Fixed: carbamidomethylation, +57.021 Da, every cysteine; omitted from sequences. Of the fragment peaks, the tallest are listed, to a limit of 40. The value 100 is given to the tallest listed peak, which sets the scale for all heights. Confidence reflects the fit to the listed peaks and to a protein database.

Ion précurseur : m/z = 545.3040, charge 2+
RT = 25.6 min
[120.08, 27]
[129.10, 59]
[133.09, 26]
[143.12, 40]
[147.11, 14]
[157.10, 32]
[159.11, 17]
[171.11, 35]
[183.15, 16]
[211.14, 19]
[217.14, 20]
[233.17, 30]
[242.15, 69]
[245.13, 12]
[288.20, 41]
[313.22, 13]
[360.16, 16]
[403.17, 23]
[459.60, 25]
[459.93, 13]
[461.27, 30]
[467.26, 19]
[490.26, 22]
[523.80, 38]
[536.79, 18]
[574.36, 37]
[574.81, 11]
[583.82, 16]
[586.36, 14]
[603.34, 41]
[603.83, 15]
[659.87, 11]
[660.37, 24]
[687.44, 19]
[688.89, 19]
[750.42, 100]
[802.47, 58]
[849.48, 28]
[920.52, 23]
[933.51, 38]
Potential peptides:
1) (carb)-LMDIIGKEK - 85%
2) anything else - 15%
PTMs: carbamylation on the N-terminus
Backbone bonds with an ion: 6 of 8
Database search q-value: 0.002
From protein: ATP-dependent RNA helicase DDX4 (Ddx4, Q61496)
Position in protein: 399-407
Organism: Mus musculus
Explained peaks:
[120.08, 27] "n/a"
[129.10, 59] "a1+"
[133.09, 26] "n/a"
[143.12, 40] "n/a"
[147.11, 14] "y1+"
[157.10, 32] "b1+"
[159.11, 17] "n/a"
[171.11, 35] "n/a"
[183.15, 16] "n/a"
[211.14, 19] "n/a"
[217.14, 20] "n/a"
[233.17, 30] "n/a"
[242.15, 69] "n/a"
[245.13, 12] "n/a"
[288.20, 41] "n/a"
[313.22, 13] "n/a"
[360.16, 16] "int MDI"
[403.17, 23] "b3+"
[459.60, 25] "n/a"
[459.93, 13] "n/a"
[461.27, 30] "y4+"
[467.26, 19] "y8++"
[490.26, 22] "n/a"
[523.80, 38] "n/a"
[536.79, 18] "p-NH3++"
[574.36, 37] "y5+"
[574.81, 11] "n/a"
[583.82, 16] "n/a"
[586.36, 14] "n/a"
[603.34, 41] "n/a"
[603.83, 15] "n/a"
[659.87, 11] "n/a"
[660.37, 24] "n/a"
[687.44, 19] "y6+"
[688.89, 19] "n/a"
[750.42, 100] "n/a"
[802.47, 58] "y7+"
[849.48, 28] "n/a"
[920.52, 23] "n/a"
[933.51, 38] "y8+"

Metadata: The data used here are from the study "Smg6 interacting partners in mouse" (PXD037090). The material is from Mus musculus. Experimental condition: material: chromatoid body from testis; genotype: control (Smg6 floxed, Ngn3-Cre negative); extract: DDX4 immunoprecipitation (chromatoid body isolation). Digestion: trypsin. Data were collected with HCD fragmentation on LTQ Orbitrap Elite.